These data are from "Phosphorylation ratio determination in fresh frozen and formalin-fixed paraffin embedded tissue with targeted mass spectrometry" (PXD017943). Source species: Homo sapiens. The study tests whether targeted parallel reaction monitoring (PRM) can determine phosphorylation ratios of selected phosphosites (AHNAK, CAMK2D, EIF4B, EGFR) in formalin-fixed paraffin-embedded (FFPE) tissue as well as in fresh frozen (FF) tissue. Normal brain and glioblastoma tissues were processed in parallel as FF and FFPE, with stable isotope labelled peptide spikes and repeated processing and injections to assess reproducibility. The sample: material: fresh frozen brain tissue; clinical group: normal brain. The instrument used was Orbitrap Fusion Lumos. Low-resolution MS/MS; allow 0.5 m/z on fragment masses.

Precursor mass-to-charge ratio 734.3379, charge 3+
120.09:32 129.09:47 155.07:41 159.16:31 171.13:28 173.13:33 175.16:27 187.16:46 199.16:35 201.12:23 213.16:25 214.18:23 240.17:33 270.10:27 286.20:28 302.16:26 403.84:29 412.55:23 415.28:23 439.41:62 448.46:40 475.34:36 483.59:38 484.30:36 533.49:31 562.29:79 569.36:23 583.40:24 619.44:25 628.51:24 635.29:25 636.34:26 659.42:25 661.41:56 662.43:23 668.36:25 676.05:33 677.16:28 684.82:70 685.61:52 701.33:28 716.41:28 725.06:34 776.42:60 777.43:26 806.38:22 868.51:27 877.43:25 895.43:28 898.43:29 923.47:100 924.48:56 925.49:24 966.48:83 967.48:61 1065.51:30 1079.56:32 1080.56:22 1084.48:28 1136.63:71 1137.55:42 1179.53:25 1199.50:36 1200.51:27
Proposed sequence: RGT[Phospho]GGVDTAAVGGVFDVSNADR 90% or RGTGGVDT[Phospho]AAVGGVFDVSNADR 10%
Localization is not certain.
Mass error: +0.4 ppm | Share of listed intensity explained: 47% | Bonds covered: 11 of 21 | Protein match: Creatine kinase B-type (CKB, P12277) | Position in protein: 320-341 | Taxon: Homo sapiens | Measured neutral mass: 2199.992 Da | Residues whose order the peaks leave open: R1-A9, N19-D21
Fragment matches, assuming the first:
923.47 → y8
966.48 → b10
562.29 → y5
1136.63 → y11
967.48 → b10 M+1
776.42 → y7
924.48 → y8 M+1
661.41 → y6
129.09 → a1
1137.55 → y11 M+1
448.46 → b9^2+
475.34 → y4
1079.56 → y10
120.09 → Imm-F
533.49 → b11^2+
1065.51 → b11
895.43 → b9
175.16 → y1
868.51 → b10-H3PO4
777.43 → y7 M+1
877.43 → b9-H2O
1179.53 → b13
662.43 → y6 M+1
806.38 → b8-H2O
1080.56 → y10 M+1